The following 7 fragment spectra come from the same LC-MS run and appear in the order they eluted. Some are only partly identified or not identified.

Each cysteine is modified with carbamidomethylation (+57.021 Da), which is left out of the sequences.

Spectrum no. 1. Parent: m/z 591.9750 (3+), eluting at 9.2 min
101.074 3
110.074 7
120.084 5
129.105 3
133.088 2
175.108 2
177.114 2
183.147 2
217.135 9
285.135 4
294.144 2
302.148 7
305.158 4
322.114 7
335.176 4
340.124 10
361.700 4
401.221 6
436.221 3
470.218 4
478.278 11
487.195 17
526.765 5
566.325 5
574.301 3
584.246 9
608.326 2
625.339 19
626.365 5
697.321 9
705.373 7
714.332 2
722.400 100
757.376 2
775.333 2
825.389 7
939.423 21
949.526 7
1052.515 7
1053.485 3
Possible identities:
  DSHFPIQNLPFGVFR 0.99
Stretches of unproven order: D1-H3, G12-R15
Assignments: 722.400 -> y6; 939.423 -> b8; 625.339 -> y5; 487.195 -> b4; 478.278 -> y4; 340.124 -> b3; 697.321 -> b6; 584.246 -> b5; 110.074 -> H immonium; 302.148 -> int PFG; 322.114 -> b3-H2O; 825.389 -> b7; 1052.515 -> b9; 949.526 -> y8; 705.373 -> y6-NH3; 401.221 -> int PFGV; 120.084 -> F immonium; 566.325 -> int PIQNL; 526.765 -> b9^2; 470.218 -> b8^2; 361.700 -> y6^2; 305.158 -> y2-NH3; 285.135 -> int HF; 608.326 -> y5-NH3

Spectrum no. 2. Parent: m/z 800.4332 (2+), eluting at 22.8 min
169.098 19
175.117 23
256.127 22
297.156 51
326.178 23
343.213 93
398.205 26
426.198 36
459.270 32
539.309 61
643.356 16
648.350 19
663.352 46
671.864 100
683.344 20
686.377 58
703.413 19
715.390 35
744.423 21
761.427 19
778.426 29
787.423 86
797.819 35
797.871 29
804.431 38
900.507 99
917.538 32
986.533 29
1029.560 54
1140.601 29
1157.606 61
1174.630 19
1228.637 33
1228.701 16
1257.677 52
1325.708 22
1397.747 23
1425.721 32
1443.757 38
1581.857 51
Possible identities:
  LGSPAQELTFGRPAR 0.99
Stretches of unproven order: L1-G2, P4-A5, Q6-E7, L8-T9, F10-R12, P13-A14
Assignments: 671.864 -> y12^2; 900.507 -> y8-NH3; 343.213 -> y3; 787.423 -> y7-NH3; 539.309 -> y5-NH3; 1157.606 -> y10-NH3; 686.377 -> y6-NH3; 1029.560 -> y9-NH3; 1257.677 -> b12; 297.156 -> int PAQ; 663.352 -> y12-NH3^2; 715.390 -> y13^2; 1228.637 -> y11-NH3; 1425.721 -> b14; 917.538 -> y8; 459.270 -> y8^2; 778.426 -> b8-H2O; 175.117 -> y1; 326.178 -> y3-NH3; 1325.708 -> y12-NH3; 683.344 -> b7; 169.098 -> int PA; 703.413 -> y6; 1174.630 -> y10

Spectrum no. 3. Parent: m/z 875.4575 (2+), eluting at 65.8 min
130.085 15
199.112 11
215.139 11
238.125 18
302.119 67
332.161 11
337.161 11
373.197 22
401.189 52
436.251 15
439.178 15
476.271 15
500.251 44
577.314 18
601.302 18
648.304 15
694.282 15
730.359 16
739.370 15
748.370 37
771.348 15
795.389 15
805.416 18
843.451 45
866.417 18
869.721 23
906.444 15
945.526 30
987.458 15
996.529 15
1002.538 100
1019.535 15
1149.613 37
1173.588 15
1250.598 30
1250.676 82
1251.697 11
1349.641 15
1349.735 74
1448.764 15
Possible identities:
  PGM(ox)VVTFGPTGLTTEVK 0.90
Stretches of unproven order: P1-M3, P9-L12, T14-K17
Assignments: 1002.538 -> y10; 1250.676 -> y12; 1349.735 -> y13; 302.119 -> b3; 401.189 -> b4; 500.251 -> b5; 748.370 -> b7; 1149.613 -> y11; 945.526 -> y9; 577.314 -> y5; 601.302 -> b6; 730.359 -> b7-H2O; 476.271 -> y4; 1173.588 -> b12; 130.085 -> y1-NH3; 215.139 -> int LT

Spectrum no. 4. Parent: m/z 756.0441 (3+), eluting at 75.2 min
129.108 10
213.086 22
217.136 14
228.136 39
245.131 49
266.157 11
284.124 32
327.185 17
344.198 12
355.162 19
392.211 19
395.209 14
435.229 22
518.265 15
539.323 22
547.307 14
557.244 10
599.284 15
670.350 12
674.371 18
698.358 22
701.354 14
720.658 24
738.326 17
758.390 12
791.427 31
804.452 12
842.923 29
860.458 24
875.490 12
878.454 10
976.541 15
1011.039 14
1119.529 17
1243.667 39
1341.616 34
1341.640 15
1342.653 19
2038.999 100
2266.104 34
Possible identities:
  LNPDAAPFVPAS(ph)KSPFAESLK 0.60
  LNPDAAPFVPASKS(ph)PFAESLK 0.30
Same sequence; the site is what is uncertain.
Assignments (first sequence): 2038.999 -> y19; 228.136 -> b2; 1243.667 -> y12-H3PO4; 2266.104 -> precursor; 284.124 -> int PDA; 791.427 -> y7; 842.923 -> y15^2; 860.458 -> y8-H2O; 355.162 -> int PDAA; 1342.653 -> y12 M+1; 1341.640 -> y12; 599.284 -> int PDAAPF; 547.307 -> y5; 344.198 -> int PFV; 878.454 -> y8

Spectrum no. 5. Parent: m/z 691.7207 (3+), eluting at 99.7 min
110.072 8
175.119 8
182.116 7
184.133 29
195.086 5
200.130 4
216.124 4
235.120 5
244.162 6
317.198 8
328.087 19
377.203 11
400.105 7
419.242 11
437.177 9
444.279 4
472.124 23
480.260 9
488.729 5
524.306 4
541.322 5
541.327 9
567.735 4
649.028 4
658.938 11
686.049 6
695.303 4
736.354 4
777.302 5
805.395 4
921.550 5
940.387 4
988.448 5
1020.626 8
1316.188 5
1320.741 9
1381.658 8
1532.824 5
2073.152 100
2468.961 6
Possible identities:
  RIRDPDYHVALRPHLSK 0.90
Stretches of unproven order: R1-D4, P5-D6, Y7-H8, A10-K17
Assignments: 377.203 -> b6^2; 1320.741 -> y11; 1020.626 -> y9; 110.072 -> H immonium; 686.049 -> precursor-NH3^3; 921.550 -> y8; 541.322 -> b4; 1532.824 -> y13

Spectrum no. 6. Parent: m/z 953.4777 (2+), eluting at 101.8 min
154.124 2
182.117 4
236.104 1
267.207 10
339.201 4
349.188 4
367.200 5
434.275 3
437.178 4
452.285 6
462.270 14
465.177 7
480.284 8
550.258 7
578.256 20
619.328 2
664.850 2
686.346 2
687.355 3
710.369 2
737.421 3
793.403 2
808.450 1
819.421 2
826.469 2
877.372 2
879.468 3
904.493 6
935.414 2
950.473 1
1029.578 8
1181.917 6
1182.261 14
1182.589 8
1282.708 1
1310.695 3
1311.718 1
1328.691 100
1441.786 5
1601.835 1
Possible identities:
  SS(ph)PLIPSDPITVTIEEK 0.50
  S(ph)SPLIPSDPITVTIEEK 0.35
Same sequence; the site is what is uncertain.
Assignments (first sequence): 1328.691 -> y12; 578.256 -> b5; 1029.578 -> y9; 480.284 -> b5-H3PO4; 465.177 -> b4; 550.258 -> a5; 904.493 -> precursor-H3PO4^2; 1441.786 -> y13; 367.200 -> b4-H3PO4; 437.178 -> a4; 1310.695 -> y12-H2O; 826.469 -> y15^2; 664.850 -> y12^2; 619.328 -> y5; 877.372 -> b8

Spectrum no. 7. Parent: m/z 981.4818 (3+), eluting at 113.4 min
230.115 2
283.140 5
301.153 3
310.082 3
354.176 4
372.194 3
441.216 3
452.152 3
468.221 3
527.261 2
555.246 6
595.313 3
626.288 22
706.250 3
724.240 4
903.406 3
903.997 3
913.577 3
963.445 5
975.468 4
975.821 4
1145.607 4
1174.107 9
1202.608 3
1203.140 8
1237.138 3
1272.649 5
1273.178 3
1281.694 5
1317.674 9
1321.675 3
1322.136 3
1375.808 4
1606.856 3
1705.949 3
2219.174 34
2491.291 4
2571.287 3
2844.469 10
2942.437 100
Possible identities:
  SAAAAS(ph)GGAPESVTVACPDHLIIADLAVAK 0.80
  S(ph)AAAASGGAPESVTVACPDHLIIADLAVAK 0.10
Same sequence; the site is what is uncertain.
Assignments (first sequence): 2942.437 -> precursor; 2219.174 -> y21; 626.288 -> b9-H3PO4; 1174.107 -> y23^2; 555.246 -> b8-H3PO4; 1272.649 -> y26-H3PO4^2; 283.140 -> b4-H2O; 975.821 -> precursor-NH3^3; 1375.808 -> y13; 1145.607 -> y22^2; 975.468 -> precursor-H2O^3; 354.176 -> b5-H2O; 441.216 -> b6-H3PO4; 1202.608 -> y24^2; 1606.856 -> y15; 301.153 -> b4; 310.082 -> int AAS(ph); 913.577 -> y9; 1237.138 -> y25-H3PO4^2; 903.997 -> y17^2; 2571.287 -> y25; 372.194 -> b5; 706.250 -> b9-H2O; 1705.949 -> y16; 1321.675 -> y26^2; 230.115 -> b3

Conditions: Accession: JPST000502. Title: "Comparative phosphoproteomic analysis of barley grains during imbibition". The sample: organism: Hordeum vulgare; strain: Golden Promise; material: embryo; extract: phosphopeptide enrichment (HAMMOC, titania). The peptides result from digestion with trypsin. MS used: TripleTOF 5600.